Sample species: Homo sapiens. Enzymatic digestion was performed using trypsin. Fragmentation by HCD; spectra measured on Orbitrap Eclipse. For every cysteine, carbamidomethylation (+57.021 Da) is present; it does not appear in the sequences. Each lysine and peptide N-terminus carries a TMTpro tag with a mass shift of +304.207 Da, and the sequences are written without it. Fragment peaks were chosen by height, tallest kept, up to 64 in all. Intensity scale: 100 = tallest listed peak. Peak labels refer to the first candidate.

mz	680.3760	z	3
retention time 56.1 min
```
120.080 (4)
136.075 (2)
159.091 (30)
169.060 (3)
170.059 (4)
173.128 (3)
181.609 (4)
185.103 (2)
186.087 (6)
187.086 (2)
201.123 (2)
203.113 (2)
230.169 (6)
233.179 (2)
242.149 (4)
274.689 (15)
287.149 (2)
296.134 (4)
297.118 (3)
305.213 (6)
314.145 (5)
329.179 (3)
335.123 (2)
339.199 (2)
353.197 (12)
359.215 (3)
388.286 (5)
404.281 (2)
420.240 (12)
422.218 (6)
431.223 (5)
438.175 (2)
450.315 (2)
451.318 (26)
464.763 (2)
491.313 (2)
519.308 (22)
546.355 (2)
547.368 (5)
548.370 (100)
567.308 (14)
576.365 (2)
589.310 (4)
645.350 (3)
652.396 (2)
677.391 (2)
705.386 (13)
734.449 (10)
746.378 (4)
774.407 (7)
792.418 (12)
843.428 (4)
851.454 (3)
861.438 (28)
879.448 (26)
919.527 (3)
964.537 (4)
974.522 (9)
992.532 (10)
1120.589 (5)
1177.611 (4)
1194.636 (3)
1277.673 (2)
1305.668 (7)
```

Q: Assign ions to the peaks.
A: 451.318 -> y1 +K, 548.370 -> y2 +P, 274.689 -> y2²⁺, 734.449 -> y3 +W, 919.527 -> y5 +GQ, 420.240 -> b1 +D, 519.308 -> b2 +V, 705.386 -> b3 +W, 792.418 -> b4 +S, 879.448 -> b5 +S, 992.532 -> b6 +I, 1120.589 -> b7 +Q, 1177.611 -> b8 +G, 1305.668 -> b9 +Q, 359.215 -> y3-NH3²⁺, 774.407 -> b4-H2O, 861.438 -> b5-H2O, 974.522 -> b6-H2O, 491.313 -> a2, 677.391 -> a3, 851.454 -> a5, 964.537 -> a6, 1277.673 -> a9, 173.128 -> int. SI-CO, 186.087 -> int. QG, 201.123 -> int. SI, 242.149 -> int. IQ, 314.145 -> int. QGQ, 329.179 -> int. SIQ, 159.091 -> immonium W, 305.213 -> whole tag

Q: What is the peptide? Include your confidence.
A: DVWSSIQGQWPK, probability 99%

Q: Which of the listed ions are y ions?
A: y1, y2, y3 and y5.

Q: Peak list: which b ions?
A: b1, b2, b3, b4, b5, b6, b7, b8 and b9.

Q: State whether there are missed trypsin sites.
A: No, none.